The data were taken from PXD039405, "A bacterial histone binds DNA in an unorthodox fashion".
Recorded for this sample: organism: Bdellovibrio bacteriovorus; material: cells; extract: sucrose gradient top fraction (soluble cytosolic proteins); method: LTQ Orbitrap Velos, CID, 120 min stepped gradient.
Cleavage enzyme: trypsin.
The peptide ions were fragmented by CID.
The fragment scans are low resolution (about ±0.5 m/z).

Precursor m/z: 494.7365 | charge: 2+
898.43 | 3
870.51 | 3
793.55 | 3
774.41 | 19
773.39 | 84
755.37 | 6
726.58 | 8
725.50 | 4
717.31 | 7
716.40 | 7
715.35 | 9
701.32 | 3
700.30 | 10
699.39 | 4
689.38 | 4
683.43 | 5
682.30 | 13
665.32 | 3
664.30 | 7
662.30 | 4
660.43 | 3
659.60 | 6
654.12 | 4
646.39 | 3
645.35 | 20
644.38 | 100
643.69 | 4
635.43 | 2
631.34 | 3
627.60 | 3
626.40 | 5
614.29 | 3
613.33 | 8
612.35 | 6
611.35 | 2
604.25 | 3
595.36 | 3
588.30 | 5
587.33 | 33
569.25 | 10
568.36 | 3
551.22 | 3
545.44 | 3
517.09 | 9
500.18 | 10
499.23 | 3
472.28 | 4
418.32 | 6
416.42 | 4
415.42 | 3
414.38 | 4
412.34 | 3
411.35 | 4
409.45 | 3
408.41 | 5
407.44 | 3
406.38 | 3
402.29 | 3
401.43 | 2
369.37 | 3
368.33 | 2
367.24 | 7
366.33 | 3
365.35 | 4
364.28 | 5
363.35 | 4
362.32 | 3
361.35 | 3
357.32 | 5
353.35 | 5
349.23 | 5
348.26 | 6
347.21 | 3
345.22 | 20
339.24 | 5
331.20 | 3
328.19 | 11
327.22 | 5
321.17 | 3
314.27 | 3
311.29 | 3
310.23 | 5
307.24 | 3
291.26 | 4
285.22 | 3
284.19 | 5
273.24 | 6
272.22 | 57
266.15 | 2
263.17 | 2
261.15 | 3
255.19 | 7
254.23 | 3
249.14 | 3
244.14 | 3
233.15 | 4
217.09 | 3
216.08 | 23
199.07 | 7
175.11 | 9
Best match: TNEGDSLPR, 99%
PTMs: none
Chemical formula: C39H65N13O17
Monoisotopic mass: 987.4621 Da
Precursor error: -3.7 ppm
Bond coverage: 7 of 8
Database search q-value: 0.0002
Species: Bdellovibrio bacteriovorus
Measured neutral mass: 987.458 Da
Labelled peaks: 175.11: y1 | 272.22: y2 | 472.28: y4 | 587.33: y5 | 644.38: y6 | 773.39: y7 | 216.08: b2 | 345.22: b3 | 517.09: b5 | 604.25: b6 | 717.31: b7 | 255.19: y2-17 | 367.24: y3-18 | 569.25: y5-18 | 755.37: y7-18 | 199.07: b2-17 | 327.22: b3-18 | 328.19: b3-17 | 499.23: b5-18 | 500.18: b5-17 | 700.30: b7-17 | 588.30: y5 M+1 | 645.35: y6 M+1 | 701.32: b7-17 M+1 | 774.41: y7 M+1